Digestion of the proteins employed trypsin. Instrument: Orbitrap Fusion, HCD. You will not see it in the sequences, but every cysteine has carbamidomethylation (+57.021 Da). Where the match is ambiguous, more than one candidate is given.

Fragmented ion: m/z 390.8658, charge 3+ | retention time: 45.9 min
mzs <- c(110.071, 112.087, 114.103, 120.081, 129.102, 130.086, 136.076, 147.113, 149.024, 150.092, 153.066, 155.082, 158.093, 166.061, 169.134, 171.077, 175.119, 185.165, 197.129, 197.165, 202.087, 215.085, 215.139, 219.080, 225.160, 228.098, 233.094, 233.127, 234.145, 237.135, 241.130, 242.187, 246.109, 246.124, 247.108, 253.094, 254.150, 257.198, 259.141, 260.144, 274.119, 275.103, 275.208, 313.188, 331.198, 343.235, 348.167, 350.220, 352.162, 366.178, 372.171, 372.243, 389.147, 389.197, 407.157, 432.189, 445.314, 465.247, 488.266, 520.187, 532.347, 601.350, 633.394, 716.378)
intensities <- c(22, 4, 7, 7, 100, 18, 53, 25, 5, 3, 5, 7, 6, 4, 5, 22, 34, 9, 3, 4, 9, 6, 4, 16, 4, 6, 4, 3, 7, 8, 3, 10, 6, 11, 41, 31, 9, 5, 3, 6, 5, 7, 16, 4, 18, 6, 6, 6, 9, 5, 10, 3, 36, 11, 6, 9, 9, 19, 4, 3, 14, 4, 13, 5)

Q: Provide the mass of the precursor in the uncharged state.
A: Mass (neutral) 1169.576 Da, computed as (m/z − 1.00728) × 3.

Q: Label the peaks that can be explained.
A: 147.113: y1 +K | 275.208: y2 +K | 445.314: y4 +GL | 532.347: y5 +S | 633.394: y6 +T | 407.157: b3 +QYD | 129.102: y1-H2O | 130.086: y1-NH3 | 257.198: y2-H2O | 274.119: b2-H2O | 275.103: b2-NH3 | 389.147: b3-H2O | 520.187: b4-H2O | 228.098: internal-TSG-H2O | 246.109: internal-TSG | 136.076: immonium Y

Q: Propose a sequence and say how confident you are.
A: QYDMTSGLKK
Confidence in the match: 0.99